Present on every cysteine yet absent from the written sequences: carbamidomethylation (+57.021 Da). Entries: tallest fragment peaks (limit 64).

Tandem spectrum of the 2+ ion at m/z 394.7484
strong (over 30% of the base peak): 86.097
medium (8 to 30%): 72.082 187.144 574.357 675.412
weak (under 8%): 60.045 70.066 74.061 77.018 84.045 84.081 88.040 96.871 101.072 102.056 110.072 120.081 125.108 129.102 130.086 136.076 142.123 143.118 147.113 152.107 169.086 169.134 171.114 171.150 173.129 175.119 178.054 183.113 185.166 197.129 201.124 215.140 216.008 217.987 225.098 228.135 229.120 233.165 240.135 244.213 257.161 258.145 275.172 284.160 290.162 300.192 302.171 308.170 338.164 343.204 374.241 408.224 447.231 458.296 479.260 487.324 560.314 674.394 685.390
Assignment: LTSIVQK - 0.70 or LTSLVQK - 0.30
Matched peaks for the leading candidate: 60.045 immonium S | 72.082 immonium V | 74.061 immonium T | 84.045 immonium Q-NH3 | 84.081 immonium K-NH3 | 86.097 immonium L/I | 101.072 immonium Q | 129.102 y1-H2O | 130.086 y1-NH3 | 147.113 y1 | 173.129 int. SI-CO | 183.113 int. SI-H2O | 187.144 a2 | 197.129 b2-H2O | 201.124 int. SI | 215.140 b2 | 228.135 int. VQ | 257.161 y2-H2O | 258.145 y2-NH3 | 275.172 y2 | 284.160 b3-H2O | 300.192 int. SIV | 302.171 b3 | 374.241 y3 | 487.324 y4 | 574.357 y5 | 675.412 y6

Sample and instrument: Taxonomy: Saccharomyces cerevisiae. The sample: treatment: anti-FLAG pull-down (bait Xrn1-FLAG); extract: SDS-PAGE in-gel tryptic digest. The proteins had been digested by trypsin. Instrument: Q Exactive, HCD.